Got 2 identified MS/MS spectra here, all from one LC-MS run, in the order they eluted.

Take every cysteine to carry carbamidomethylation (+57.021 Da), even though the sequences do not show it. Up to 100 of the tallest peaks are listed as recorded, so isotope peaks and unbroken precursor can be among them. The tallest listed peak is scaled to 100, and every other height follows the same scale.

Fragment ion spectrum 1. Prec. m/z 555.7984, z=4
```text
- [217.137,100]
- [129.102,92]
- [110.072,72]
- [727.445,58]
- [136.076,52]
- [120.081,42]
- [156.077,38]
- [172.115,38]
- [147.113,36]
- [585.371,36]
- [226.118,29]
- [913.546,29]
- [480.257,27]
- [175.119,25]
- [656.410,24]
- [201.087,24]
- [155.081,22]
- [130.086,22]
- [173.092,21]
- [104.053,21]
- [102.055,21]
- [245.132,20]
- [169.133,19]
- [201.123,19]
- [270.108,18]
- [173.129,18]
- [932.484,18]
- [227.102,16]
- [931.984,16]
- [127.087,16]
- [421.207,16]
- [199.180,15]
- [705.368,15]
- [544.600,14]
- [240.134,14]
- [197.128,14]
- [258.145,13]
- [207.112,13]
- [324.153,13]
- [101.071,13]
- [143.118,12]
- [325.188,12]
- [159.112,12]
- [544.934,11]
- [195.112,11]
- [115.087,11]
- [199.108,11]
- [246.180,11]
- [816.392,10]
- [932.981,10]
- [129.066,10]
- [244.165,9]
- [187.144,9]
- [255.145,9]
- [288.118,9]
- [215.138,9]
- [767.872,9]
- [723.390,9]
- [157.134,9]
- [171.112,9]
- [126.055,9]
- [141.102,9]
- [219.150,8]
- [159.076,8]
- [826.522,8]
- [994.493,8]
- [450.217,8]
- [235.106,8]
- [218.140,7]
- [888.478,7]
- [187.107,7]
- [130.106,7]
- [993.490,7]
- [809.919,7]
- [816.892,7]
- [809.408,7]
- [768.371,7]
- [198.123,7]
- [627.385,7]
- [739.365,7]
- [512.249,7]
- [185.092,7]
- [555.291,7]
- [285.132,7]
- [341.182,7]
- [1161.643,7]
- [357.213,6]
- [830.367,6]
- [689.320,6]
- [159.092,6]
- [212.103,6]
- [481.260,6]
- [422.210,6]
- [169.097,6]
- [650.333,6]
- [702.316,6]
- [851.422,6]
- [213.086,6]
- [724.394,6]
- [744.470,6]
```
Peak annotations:
Q immonium	101.071
E immonium	102.055
M immonium	104.053
H immonium	110.072
F immonium	120.081
y1-H2O	129.102
y1-NH3	130.086
y1-H2O M+1	130.106
y1	147.113
a2	217.137
a2 M+1	218.140
int ISG-H2O	240.134
b2	245.132
y2	246.180
int ISG	258.145
y3-H2O	357.213
y12(2+)	723.390
y6-NH3	727.445
y6	744.470
y16(2+)	888.478
y17(2+)	931.984
y17(2+) M+1	932.484
y17(2+) M+2	932.981
y10	1161.643
Sequence: MIISGTTAHFSSKDKLQEVK
ID confidence: 90%
Other possibilities: nothing close
Explained intensity: 39%

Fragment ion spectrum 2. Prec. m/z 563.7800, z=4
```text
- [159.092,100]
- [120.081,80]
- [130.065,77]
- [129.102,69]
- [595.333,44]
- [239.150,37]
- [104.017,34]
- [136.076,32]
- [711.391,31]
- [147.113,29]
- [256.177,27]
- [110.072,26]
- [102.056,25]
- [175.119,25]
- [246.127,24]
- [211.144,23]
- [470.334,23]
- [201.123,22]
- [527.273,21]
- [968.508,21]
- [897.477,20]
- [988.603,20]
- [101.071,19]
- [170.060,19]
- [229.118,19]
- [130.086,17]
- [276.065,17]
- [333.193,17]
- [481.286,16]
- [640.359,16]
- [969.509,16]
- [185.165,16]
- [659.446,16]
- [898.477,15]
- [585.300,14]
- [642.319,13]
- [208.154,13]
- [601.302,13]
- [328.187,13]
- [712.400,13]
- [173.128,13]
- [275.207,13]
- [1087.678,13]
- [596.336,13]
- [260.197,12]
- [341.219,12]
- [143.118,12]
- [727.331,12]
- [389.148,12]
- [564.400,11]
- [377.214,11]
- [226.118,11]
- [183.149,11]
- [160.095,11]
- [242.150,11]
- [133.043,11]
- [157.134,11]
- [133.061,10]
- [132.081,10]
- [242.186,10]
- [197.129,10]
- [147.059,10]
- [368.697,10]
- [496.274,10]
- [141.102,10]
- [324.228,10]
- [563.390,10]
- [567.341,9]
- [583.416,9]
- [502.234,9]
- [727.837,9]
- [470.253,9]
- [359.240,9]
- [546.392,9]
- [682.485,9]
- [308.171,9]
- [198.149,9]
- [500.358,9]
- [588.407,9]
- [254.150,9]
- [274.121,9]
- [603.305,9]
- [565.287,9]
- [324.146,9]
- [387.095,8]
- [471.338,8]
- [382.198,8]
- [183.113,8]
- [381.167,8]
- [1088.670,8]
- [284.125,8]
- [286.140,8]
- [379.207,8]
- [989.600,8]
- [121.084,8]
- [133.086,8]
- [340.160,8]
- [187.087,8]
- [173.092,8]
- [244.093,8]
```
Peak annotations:
Q immonium	101.071
H immonium	110.072
b2-NH3(2+)	120.081
y1-H2O	129.102
y1-NH3	130.086
C(cam) immonium	133.043
y1	147.113
W immonium	159.092
W immonium M+1	160.095
b2-NH3	239.150
int ALG	242.150
b2	256.177
int LGH	308.171
y2	333.193
int PQN	340.160
int ALGH	379.207
int GHW	381.167
b6-H2O(2+)	382.198
y3	470.253
b4	481.286
y4	527.273
a5	567.341
b5	595.333
b5 M+1	596.336
y5	640.359
y6	711.391
y6 M+1	712.400
y12-NH3(2+)	727.331
y12-NH3(2+) M+1	727.837
y7	897.477
y7 M+1	898.477
y8	968.508
y8 M+1	969.509
Sequence: VRPQNWQDCVAWALGHWK at M+1
ID confidence: 90%
Other possibilities: nothing close
Explained intensity: 45%

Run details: Sample organism: Homo sapiens. Experimental condition: material: peripheral blood mononuclear cells; treatment: untreated control; extract: cytoplasmic proteins; method: LC-MS/MS, Q Exactive. Digestion protease: trypsin. Fragmentation was done with HCD.